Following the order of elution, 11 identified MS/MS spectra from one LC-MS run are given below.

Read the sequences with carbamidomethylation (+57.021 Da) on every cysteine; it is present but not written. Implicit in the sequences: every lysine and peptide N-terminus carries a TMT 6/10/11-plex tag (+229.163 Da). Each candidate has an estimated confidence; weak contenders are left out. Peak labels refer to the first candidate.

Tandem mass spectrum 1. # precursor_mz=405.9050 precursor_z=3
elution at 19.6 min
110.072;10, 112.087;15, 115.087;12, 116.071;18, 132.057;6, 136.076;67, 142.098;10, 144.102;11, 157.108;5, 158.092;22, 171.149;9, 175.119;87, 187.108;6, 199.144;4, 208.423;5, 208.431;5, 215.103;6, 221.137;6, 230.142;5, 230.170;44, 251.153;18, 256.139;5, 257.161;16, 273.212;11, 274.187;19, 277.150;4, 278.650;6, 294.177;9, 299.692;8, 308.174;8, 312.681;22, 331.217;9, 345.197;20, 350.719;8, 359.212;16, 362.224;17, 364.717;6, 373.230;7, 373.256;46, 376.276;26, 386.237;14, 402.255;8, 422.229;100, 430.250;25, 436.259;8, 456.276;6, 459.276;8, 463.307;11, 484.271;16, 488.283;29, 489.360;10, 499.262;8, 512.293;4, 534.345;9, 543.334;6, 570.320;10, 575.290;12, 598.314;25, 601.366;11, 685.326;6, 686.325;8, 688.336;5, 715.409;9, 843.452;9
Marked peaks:
m/z 175.119: y1 +R
m/z 274.187: y2 +V
m/z 373.256: y3 +V
m/z 488.283: y4 +D
m/z 601.366: y5 +L
m/z 715.409: y6 +N
m/z 436.259: y7(2+) +R
m/z 345.197: b1 +D
m/z 251.153: b2(2+) +R
m/z 308.174: b3(2+) +N
m/z 364.717: b4(2+) +L
m/z 843.452: b5 +D
m/z 422.229: b5(2+)
m/z 157.108: y1-18
m/z 158.092: y1-17
m/z 257.161: y2-17
m/z 484.271: b2-17
m/z 598.314: b3-17
m/z 512.293: b7-18(2+)
m/z 171.149: VV-28 internal
m/z 187.108: DV-28 internal
m/z 199.144: VV internal
m/z 215.103: DV internal
m/z 499.262: RNLD internal
m/z 112.087: immonium R-17
m/z 230.170: tag ion
Possible identities:
  DRNLDVVR, 99%

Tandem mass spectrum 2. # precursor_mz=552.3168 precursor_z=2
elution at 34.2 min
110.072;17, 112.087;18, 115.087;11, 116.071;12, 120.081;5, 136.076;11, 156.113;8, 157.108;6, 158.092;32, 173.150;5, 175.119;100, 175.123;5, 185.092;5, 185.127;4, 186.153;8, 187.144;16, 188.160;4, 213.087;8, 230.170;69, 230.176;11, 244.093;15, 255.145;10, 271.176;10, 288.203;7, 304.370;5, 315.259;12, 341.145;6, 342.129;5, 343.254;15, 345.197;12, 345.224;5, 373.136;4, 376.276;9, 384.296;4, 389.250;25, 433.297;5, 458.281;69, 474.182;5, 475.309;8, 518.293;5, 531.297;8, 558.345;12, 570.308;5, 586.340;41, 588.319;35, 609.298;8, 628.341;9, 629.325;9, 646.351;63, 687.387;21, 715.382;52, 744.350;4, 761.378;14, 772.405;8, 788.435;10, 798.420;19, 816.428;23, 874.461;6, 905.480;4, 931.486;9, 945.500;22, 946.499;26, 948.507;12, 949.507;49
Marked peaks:
m/z 175.119: y1 +R
m/z 288.203: y2 +L
m/z 389.250: y3 +T
m/z 518.293: y4 +E
m/z 646.351: y5 +Q
m/z 761.378: y6 +D
m/z 343.254: b1 +L
m/z 458.281: b2 +D
m/z 586.340: b3 +Q
m/z 715.382: b4 +E
m/z 816.428: b5 +T
m/z 157.108: y1-18
m/z 158.092: y1-17
m/z 271.176: y2-17
m/z 628.341: y5-18
m/z 629.325: y5-17
m/z 744.350: y6-17
m/z 798.420: b5-18
m/z 315.259: a1
m/z 558.345: a3
m/z 687.387: a4
m/z 788.435: a5
m/z 244.093: DQ internal
m/z 373.136: DQE internal
m/z 474.182: DQET internal
m/z 112.087: immonium R-17
m/z 230.170: tag ion
Possible identities:
  LDQETLR, 99%

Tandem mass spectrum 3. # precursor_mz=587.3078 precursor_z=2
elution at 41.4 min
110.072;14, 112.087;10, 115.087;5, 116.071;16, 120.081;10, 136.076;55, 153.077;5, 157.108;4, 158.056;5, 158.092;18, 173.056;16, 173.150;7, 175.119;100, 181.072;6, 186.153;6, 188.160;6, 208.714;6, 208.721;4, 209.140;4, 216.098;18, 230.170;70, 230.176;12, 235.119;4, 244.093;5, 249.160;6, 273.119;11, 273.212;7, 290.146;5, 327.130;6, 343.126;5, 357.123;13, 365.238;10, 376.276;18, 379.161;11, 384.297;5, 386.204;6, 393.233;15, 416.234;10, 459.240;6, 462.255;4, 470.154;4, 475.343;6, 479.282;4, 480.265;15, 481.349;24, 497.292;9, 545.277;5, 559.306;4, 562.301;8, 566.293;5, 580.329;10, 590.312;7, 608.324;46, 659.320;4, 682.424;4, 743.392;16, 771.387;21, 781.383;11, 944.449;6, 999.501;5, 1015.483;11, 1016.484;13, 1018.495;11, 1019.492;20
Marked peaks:
m/z 175.119: y1 +R
m/z 290.146: y2 +D
m/z 566.293: y4 +YL
m/z 781.383: y6 +SQ
m/z 393.233: b1 +Y
m/z 480.265: b2 +S
m/z 608.324: b3 +Q
m/z 771.387: b4 +Y
m/z 999.501: b6 +LD
m/z 157.108: y1-18
m/z 158.092: y1-17
m/z 273.119: y2-17
m/z 386.204: y3-17
m/z 462.255: b2-18
m/z 590.312: b3-18
m/z 365.238: a1
m/z 580.329: a3
m/z 743.392: a4
m/z 216.098: SQ internal
m/z 379.161: SQY internal
m/z 112.087: immonium R-17
m/z 136.076: immonium Y
m/z 230.170: tag ion
Possible identities:
  YSQYLDR, 99%

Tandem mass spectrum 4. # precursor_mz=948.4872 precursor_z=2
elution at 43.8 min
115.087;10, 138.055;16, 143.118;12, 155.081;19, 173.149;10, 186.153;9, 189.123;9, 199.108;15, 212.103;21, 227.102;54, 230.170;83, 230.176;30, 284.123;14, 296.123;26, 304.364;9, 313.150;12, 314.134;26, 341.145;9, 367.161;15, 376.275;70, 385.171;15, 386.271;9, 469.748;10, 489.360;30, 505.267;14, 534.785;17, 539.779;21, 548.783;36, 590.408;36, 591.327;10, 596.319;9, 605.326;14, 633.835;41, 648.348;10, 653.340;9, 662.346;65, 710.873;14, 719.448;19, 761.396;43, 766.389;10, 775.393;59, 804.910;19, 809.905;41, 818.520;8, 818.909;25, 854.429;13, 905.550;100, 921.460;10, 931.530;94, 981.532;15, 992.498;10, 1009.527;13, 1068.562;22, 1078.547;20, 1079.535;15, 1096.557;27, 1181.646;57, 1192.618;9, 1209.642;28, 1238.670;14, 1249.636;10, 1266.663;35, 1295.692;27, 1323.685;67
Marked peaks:
m/z 189.123: y2 +VA
m/z 386.271: b1 +R
m/z 1009.527: b8
m/z 1096.557: b9 +S
m/z 548.783: b9(2+)
m/z 1209.642: b10 +L
m/z 605.326: b10(2+)
m/z 1266.663: b11 +G
m/z 633.835: b11(2+)
m/z 1323.685: b12 +G
m/z 662.346: b12(2+)
m/z 710.873: b13(2+) +P
m/z 775.393: b14(2+) +E
m/z 818.909: b15(2+) +S
m/z 854.429: b16(2+) +A
m/z 921.460: b7-17
m/z 992.498: b8-17
m/z 1078.547: b9-18
m/z 1079.535: b9-17
m/z 539.779: b9-18(2+)
m/z 1192.618: b10-17
m/z 596.319: b10-18(2+)
m/z 1249.636: b11-17
m/z 653.340: b12-18(2+)
m/z 766.389: b14-18(2+)
m/z 809.905: b15-18(2+)
m/z 981.532: a8
m/z 1068.562: a9
m/z 1181.646: a10
m/z 1238.670: a11
m/z 1295.692: a12
m/z 212.103: GGP internal
m/z 284.123: GPE internal
m/z 296.123: PES-18 internal
m/z 314.134: PES internal
m/z 341.145: GGPE internal
m/z 385.171: PESA internal
m/z 230.170: tag ion
Possible identities:
  RYASGSSASLGGPESAVA, 99%

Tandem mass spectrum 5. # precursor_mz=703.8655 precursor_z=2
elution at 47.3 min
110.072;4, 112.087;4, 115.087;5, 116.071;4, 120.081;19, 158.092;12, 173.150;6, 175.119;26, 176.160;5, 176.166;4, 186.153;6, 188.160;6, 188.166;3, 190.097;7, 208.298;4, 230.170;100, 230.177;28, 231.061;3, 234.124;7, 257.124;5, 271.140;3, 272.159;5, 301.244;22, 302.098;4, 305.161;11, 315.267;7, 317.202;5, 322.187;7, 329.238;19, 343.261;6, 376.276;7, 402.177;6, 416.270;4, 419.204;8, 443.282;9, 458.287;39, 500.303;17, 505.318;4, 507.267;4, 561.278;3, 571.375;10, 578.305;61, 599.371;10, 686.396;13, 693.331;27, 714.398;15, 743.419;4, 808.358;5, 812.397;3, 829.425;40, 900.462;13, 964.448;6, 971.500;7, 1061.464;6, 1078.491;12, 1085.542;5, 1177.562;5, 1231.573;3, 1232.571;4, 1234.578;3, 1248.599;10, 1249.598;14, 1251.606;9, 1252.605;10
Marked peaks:
m/z 175.119: y1 +R
m/z 322.187: y2 +F
m/z 507.267: y4 +AN
m/z 578.305: y5 +A
m/z 693.331: y6 +D
m/z 808.358: y7 +D
m/z 964.448: y9 +GV
m/z 1078.491: y10 +N
m/z 329.238: b1 +V
m/z 443.282: b2 +N
m/z 500.303: b3 +G
m/z 599.371: b4 +V
m/z 714.398: b5 +D
m/z 829.425: b6 +D
m/z 900.462: b7 +A
m/z 971.500: b8 +A
m/z 1085.542: b9 +N
m/z 158.092: y1-17
m/z 305.161: y2-17
m/z 419.204: y3-17
m/z 561.278: y5-17
m/z 1061.464: y10-17
m/z 812.397: b6-17
m/z 301.244: a1
m/z 571.375: a4
m/z 231.061: DD internal
m/z 257.124: AAN internal
m/z 271.140: NGV internal
m/z 302.098: DDA internal
m/z 112.087: immonium R-17
m/z 120.081: immonium F
m/z 230.170: tag ion
Possible identities:
  VNGVDDAANFR, 99%

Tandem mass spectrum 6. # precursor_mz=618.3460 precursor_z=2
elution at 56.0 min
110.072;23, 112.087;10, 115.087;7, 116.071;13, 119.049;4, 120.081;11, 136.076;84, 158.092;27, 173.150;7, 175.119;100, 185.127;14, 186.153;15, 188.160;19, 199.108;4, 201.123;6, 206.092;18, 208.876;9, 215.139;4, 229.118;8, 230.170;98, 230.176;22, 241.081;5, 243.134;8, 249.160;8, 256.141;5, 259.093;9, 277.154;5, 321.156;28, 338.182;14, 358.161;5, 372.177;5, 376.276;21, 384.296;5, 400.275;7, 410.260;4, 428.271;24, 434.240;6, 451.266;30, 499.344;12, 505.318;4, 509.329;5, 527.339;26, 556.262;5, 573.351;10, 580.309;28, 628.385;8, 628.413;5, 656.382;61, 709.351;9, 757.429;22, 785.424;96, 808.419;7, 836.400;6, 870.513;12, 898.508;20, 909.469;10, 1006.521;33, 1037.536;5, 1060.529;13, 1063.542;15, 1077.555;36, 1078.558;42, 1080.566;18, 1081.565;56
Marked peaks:
m/z 175.119: y1 +R
m/z 338.182: y2 +Y
m/z 451.266: y3 +L
m/z 580.309: y4 +E
m/z 709.351: y5 +E
m/z 808.419: y6 +V
m/z 909.469: y7 +T
m/z 428.271: b2 +PT
m/z 527.339: b3 +V
m/z 656.382: b4 +E
m/z 785.424: b5 +E
m/z 898.508: b6 +L
m/z 158.092: y1-17
m/z 321.156: y2-17
m/z 434.240: y3-17
m/z 410.260: b2-18
m/z 509.329: b3-18
m/z 400.275: a2
m/z 499.344: a3
m/z 628.385: a4
m/z 757.429: a5
m/z 870.513: a6
m/z 201.123: TV internal
m/z 215.139: EL-28 internal
m/z 229.118: VE internal
m/z 241.081: EE-18 internal
m/z 243.134: EL internal
m/z 249.160: LY-28 internal
m/z 259.093: EE internal
m/z 277.154: LY internal
m/z 358.161: VEE internal
m/z 372.177: EEL internal
m/z 112.087: immonium R-17
m/z 136.076: immonium Y
m/z 230.170: tag ion
Possible identities:
  PTVEELYR, 99%

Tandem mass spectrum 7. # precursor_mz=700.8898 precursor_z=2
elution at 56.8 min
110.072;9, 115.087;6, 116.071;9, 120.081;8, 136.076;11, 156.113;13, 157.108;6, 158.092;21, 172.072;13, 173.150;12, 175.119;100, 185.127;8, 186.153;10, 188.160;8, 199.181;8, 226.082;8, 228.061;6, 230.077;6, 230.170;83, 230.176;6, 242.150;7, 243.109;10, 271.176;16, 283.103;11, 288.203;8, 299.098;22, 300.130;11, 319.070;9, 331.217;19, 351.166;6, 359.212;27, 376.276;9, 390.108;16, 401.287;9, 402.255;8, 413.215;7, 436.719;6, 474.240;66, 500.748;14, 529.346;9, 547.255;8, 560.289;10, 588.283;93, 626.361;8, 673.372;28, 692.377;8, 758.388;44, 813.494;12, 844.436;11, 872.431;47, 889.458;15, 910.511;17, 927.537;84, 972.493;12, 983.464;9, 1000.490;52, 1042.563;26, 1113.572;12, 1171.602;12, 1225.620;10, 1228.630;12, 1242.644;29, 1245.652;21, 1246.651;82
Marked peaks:
m/z 175.119: y1 +R
m/z 288.203: y2 +L
m/z 401.287: y3 +L
m/z 529.346: y4 +Q
m/z 813.494: y7 +IGN
m/z 927.537: y8 +N
m/z 1042.563: y9 +D
m/z 359.212: b1 +E
m/z 474.240: b2 +D
m/z 588.283: b3 +N
m/z 758.388: b5 +IG
m/z 872.431: b6 +N
m/z 1000.490: b7 +Q
m/z 1113.572: b8 +L
m/z 157.108: y1-18
m/z 158.092: y1-17
m/z 271.176: y2-17
m/z 626.361: y5-17
m/z 910.511: y8-17
m/z 983.464: b7-17
m/z 331.217: a1
m/z 560.289: a3
m/z 844.436: a6
m/z 972.493: a7
m/z 692.377: prec-17(2+)
m/z 172.072: GN internal
m/z 230.077: DN internal
m/z 242.150: QL internal
m/z 243.109: NQ internal
m/z 300.130: GNQ internal
m/z 413.215: IGNQ internal
m/z 230.170: tag ion
Possible identities:
  EDNIGNQLLR, 99%

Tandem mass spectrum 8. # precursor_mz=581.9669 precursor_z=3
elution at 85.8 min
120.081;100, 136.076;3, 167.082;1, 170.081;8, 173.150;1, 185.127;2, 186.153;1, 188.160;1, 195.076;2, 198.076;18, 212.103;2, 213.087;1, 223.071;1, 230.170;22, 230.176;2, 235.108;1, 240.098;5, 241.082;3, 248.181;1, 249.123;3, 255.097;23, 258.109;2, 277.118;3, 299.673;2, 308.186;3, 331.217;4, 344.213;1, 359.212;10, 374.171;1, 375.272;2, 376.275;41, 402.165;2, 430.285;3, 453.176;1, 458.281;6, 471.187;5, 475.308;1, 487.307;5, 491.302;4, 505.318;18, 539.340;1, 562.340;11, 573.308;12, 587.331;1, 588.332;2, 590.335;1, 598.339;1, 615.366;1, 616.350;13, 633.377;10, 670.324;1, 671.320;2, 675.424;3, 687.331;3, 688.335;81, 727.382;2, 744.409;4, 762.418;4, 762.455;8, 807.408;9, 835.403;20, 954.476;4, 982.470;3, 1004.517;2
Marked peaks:
m/z 376.275: y1 +K
m/z 505.318: y2 +E
m/z 633.377: y3 +Q
m/z 762.418: y4 +E
m/z 359.212: b1 +E
m/z 458.281: b2 +V
m/z 573.308: b3 +D
m/z 688.335: b4 +D
m/z 835.403: b5 +F
m/z 982.470: b6 +F
m/z 487.307: y2-18
m/z 615.366: y3-18
m/z 616.350: y3-17
m/z 308.186: y3-18(2+)
m/z 744.409: y4-18
m/z 670.324: b4-18
m/z 331.217: a1
m/z 430.285: a2
m/z 807.408: a5
m/z 954.476: a6
m/z 240.098: EQ-18 internal
m/z 249.123: FE-28 internal
m/z 258.109: EQ internal
m/z 277.118: FE internal
m/z 120.081: immonium F
m/z 230.170: tag ion
Possible identities:
  EVDDFFEQEK, 99%

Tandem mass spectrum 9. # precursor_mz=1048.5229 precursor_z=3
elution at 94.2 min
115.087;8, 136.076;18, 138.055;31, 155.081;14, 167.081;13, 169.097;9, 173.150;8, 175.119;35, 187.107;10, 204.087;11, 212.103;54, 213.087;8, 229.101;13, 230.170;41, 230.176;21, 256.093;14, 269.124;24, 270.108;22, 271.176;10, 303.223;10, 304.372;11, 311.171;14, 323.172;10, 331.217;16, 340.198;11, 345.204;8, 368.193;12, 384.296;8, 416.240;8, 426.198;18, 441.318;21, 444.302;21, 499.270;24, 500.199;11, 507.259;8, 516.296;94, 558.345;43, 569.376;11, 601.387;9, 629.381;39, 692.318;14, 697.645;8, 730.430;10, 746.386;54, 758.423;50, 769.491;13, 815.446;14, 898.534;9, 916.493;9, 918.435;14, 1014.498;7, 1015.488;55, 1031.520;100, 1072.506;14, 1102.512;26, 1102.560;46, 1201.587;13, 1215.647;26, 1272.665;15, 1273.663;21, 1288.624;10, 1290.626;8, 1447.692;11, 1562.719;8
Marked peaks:
m/z 175.119: y1 +R
m/z 516.296: y4 +PMI
m/z 323.172: y5(2+) +E
m/z 746.386: y6 +T
m/z 918.435: y8 +GD
m/z 1015.488: y9 +P
m/z 1102.512: y10 +S
m/z 1201.587: y11 +V
m/z 1288.624: y12 +S
m/z 331.217: b1 +T
m/z 444.302: b2 +L
m/z 558.345: b3 +N
m/z 629.381: b4 +A
m/z 758.423: b5 +E
m/z 815.446: b6 +G
m/z 916.493: b7 +T
m/z 1031.520: b8 +D
m/z 1102.560: b9 +A
m/z 1215.647: b10 +L
m/z 1272.665: b11 +G
m/z 271.176: y2-17
m/z 499.270: y4-17
m/z 1014.498: b8-17
m/z 303.223: a1
m/z 601.387: a4
m/z 730.430: a5
m/z 155.081: GP internal
m/z 169.097: SV-18 internal
m/z 187.107: SV internal
m/z 212.103: PN internal
m/z 229.101: PM internal
m/z 269.124: GPN internal
m/z 270.108: PGD internal
m/z 311.171: PNV internal
m/z 368.193: GPNV internal
m/z 426.198: PNVD internal
m/z 500.199: PGDTE internal
m/z 230.170: tag ion
m/z 1273.663: b11+i
Possible identities:
  TLNAEGTDALGPNVDGTSVSPGDTEPMIR, 99%

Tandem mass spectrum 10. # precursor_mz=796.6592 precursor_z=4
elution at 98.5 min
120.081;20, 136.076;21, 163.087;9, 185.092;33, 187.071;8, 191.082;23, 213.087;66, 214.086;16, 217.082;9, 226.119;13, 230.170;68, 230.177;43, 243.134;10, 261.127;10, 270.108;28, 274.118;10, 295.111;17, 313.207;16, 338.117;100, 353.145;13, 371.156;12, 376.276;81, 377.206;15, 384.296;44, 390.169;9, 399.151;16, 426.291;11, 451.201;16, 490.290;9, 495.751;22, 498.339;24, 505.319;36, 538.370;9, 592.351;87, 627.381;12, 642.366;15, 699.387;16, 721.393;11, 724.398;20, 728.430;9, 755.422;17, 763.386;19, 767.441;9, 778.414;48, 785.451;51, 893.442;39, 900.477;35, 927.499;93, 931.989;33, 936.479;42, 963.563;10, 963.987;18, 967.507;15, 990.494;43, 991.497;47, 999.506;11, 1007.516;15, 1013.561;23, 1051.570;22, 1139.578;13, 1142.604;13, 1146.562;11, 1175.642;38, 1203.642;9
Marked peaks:
m/z 376.276: y1 +K
m/z 505.319: y2 +E
m/z 592.351: y3 +S
m/z 721.393: y4 +E
m/z 778.414: y5 +G
m/z 893.442: y6 +D
m/z 990.494: y7 +P
m/z 495.751: y7(2+)
m/z 936.479: y24(3+)
m/z 377.206: b1 +M[+15.9949]
m/z 490.290: b2 +I
m/z 763.386: b5 +SEG
m/z 991.497: b7 +LD
m/z 963.987: b15(2+)
m/z 999.506: b16(2+) +A
m/z 426.291: b2-64
m/z 642.366: b4-64
m/z 699.387: b5-64
m/z 927.499: b7-64
m/z 1139.578: b9-64
m/z 270.108: PDG internal
m/z 399.151: PDGE internal
m/z 724.398: PDLLER internal
m/z 230.170: tag ion
Possible identities:
  M[+15.9949]ISEGLDPDLLERPDAPVPDGESEK, 99%

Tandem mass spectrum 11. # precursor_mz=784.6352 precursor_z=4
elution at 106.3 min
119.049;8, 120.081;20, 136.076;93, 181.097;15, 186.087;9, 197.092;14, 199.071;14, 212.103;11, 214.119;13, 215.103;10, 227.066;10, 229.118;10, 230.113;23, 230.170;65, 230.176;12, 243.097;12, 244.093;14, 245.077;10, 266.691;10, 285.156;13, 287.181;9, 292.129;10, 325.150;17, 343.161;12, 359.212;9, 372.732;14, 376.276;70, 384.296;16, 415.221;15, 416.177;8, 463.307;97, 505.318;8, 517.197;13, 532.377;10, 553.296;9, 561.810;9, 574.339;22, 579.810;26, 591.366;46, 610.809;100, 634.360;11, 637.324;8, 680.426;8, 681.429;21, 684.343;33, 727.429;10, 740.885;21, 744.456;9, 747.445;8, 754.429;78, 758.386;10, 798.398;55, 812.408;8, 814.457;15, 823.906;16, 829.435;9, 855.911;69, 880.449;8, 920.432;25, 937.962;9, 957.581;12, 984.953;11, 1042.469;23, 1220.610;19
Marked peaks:
m/z 376.276: y1 +K
m/z 463.307: y2 +S
m/z 591.366: y3 +Q
m/z 754.429: y4 +Y
m/z 359.212: b1 +E
m/z 829.435: b5
m/z 415.221: b5(2+)
m/z 553.296: b7(2+) +YL
m/z 1220.610: b8 +D
m/z 610.809: b8(2+)
m/z 684.343: b9(2+) +F
m/z 740.885: b10(2+) +L
m/z 798.398: b11(2+) +D
m/z 855.911: b12(2+) +D
m/z 920.432: b13(2+) +E
m/z 984.953: b14(2+) +E
m/z 1042.469: b15(2+) +D
m/z 574.339: y3-17
m/z 287.181: y3-18(2+)
m/z 812.408: b5-17
m/z 186.087: QG internal
m/z 227.066: DE-18 internal
m/z 229.118: LD internal
m/z 244.093: DQ internal
m/z 245.077: DE internal
m/z 292.129: YQ internal
m/z 120.081: immonium F
m/z 136.076: immonium Y
m/z 230.170: tag ion
Possible identities:
  EAQRDYLDFLDDEEDQGIYQSK, 99%

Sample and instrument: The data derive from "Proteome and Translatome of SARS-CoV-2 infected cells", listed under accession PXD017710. This sample is of Homo sapiens origin. Human cells were infected with SARS-CoV-2 and their proteome and translatome were profiled at 2, 6, 10 and 24 hours after infection. Samples were multiplexed with TMT labelling, with a bridge channel of control sample, and the pooled multiplex was fractionated by high-pH reversed-phase chromatography. Experimental condition: run type: fraction series; material: cells; fraction: 2. The peptides come from proteins digested with trypsin. Fragment spectra were generated by HCD and measured on Q Exactive HF.